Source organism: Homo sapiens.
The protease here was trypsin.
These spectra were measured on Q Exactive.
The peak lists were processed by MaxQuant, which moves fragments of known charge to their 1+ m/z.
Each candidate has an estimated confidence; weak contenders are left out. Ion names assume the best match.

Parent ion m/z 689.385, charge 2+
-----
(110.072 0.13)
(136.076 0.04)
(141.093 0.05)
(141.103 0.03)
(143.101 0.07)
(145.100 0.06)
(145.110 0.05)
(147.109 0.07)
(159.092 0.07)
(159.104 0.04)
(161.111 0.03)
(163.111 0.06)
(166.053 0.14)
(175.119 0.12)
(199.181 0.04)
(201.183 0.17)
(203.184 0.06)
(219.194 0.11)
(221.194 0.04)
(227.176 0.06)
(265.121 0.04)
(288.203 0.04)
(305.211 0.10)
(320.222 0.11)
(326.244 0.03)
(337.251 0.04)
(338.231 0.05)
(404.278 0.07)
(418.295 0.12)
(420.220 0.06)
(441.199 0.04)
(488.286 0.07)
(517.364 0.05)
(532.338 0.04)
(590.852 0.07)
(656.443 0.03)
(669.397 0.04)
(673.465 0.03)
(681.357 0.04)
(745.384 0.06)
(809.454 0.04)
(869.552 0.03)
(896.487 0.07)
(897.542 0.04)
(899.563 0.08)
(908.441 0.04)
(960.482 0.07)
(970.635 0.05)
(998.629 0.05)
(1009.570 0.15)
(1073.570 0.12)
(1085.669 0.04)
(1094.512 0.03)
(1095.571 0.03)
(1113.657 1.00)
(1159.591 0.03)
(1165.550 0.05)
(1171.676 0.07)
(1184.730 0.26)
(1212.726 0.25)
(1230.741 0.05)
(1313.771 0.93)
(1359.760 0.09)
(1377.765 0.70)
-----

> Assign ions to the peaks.
166.05: y1 +M(+15.99), 265.12: y2 +V, 960.48: y8, 418.30: b1 +(+304.21)-L, 517.36: b2 +V, 673.47: b3 +R, 899.56: b5 +PE, 998.63: b6 +V, 1113.66: b7 +D, 1212.73: b8 +V, 896.49: y8-CH4SO, 656.44: b3-NH3, 970.64: a6, 1085.67: a7, 1184.73: a8, 1377.77: precursor, 441.20: int PEVD, 305.21: whole tag

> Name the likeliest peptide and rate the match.
(+304.21)-LVRPEVDVM(+15.99) - 99%

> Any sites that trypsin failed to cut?
There are none.